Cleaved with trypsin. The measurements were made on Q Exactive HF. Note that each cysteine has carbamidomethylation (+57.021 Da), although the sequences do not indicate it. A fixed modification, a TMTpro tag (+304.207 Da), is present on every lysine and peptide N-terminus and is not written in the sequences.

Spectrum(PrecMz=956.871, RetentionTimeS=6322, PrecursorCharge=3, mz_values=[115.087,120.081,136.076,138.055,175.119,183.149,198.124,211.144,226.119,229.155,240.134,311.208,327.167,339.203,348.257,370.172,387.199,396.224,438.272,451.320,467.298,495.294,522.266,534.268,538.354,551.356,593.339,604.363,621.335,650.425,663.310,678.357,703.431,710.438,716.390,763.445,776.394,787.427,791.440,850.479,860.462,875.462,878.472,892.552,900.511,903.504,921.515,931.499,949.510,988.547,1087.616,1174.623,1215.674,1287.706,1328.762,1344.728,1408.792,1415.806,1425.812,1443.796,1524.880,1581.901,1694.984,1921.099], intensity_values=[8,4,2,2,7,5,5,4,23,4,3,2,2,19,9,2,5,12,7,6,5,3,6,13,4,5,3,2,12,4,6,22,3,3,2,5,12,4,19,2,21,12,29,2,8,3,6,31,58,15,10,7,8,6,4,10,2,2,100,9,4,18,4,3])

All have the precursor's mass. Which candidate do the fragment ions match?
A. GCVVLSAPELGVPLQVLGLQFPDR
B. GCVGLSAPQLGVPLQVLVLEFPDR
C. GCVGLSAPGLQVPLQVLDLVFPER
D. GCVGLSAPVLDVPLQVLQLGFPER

Selected: B, GCVGLSAPQLGVPLQVLVLEFPDR. In terms of matched b and y ions, the counts are 5 for A, 24 for B, 16 for C and 7 for D.

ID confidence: 0.99
Ions assigned: imm F 120.081 | y1 175.119 | internal-PL-CO 183.149 | internal-PQ-CO 198.124 | internal-PL 211.144 | internal-PQ 226.119 | internal-PQL 339.203 | y3-NH3 370.172 | y3 387.199 | internal-PQLG 396.224 | internal-VPLQ 438.272 | internal-PQLGV 495.294 | b2 522.266 | y4 534.268 | internal-PLQVL 551.356 | a3 593.339 | b3 621.335 | internal-PLQVLV 650.425 | y5 663.310 | b4 678.357 | a5 763.445 | y6 776.394 | b5 791.440 | a6 850.479 | b6-H2O 860.462 | y7 875.462 | b6 878.472 | y16-NH3^2 903.504 | a7 921.515 | b7-H2O 931.499 | b7 949.510 | y8 988.547 | y9 1087.616 | b9 1174.623 | y10 1215.674 | b10 1287.706 | y11 1328.762 | b11 1344.728 | y12-NH3 1408.792 | a12 1415.806 | y12 1425.812 | b12 1443.796 | y13 1524.880 | y14 1581.901 | y15 1694.984